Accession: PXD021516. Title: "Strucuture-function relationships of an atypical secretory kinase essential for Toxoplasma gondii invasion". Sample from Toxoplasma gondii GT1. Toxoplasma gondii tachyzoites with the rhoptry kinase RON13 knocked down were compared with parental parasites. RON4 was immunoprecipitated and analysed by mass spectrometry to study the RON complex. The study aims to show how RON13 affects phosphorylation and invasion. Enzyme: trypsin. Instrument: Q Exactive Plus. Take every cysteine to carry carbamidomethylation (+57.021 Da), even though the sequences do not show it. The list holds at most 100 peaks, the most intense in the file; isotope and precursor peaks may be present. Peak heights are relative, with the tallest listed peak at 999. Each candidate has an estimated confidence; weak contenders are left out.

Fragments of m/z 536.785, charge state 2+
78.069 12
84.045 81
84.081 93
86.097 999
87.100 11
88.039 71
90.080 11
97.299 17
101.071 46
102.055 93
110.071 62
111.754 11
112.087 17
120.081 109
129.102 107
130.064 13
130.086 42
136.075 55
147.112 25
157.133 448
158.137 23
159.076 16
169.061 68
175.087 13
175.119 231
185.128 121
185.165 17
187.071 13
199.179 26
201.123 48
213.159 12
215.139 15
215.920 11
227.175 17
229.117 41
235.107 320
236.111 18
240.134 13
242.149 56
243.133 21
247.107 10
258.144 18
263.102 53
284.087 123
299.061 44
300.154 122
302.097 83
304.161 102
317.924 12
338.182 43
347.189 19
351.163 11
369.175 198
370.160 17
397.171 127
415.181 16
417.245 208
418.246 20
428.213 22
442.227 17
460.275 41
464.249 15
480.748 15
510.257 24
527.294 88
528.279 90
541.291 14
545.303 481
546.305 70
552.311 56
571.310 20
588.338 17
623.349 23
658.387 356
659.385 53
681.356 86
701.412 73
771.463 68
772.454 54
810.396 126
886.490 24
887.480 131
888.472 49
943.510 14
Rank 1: EGDLLQLER
Confidence: confident
Modifications: none | Molecular formula: C45H77N13O17 | Share of listed intensity explained: 56% | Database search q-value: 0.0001 | Species: Toxoplasma gondii | Precursor neutral mass: 1071.555 Da | Order taken from the database: none
Labelled peaks:
- 175.119: y1+
- 304.161: y2+
- 417.245: y3+
- 545.303: y4+
- 658.387: y5+
- 771.463: y6+
- 886.490: y7+
- 943.510: y8+
- 187.071: b2+
- 302.097: b3+
- 415.181: b4+
- 527.294: y4-H2O+
- 169.061: b2-H2O+
- 284.087: b3-H2O+
- 397.171: b4-H2O+
- 510.257: b5-H2O+
- 102.055: a1+
- 159.076: a2+
- 199.179: internal LL-CO
- 201.123: internal DL-CO
- 215.139: internal LE-CO
- 227.175: internal LL
- 229.117: internal DL
- 242.149: internal LQ
- 243.133: internal LE
- 84.045: imm(E-H2O)
- 86.097: imm(L/I)
- 88.039: imm(D)
- 101.071: imm(Q)
- 112.087: imm(R-NH3)
- 87.100: imm(L/I) M+1
- 418.246: y3+ M+1
- 546.305: y4+ M+1
- 659.385: y5+ M+1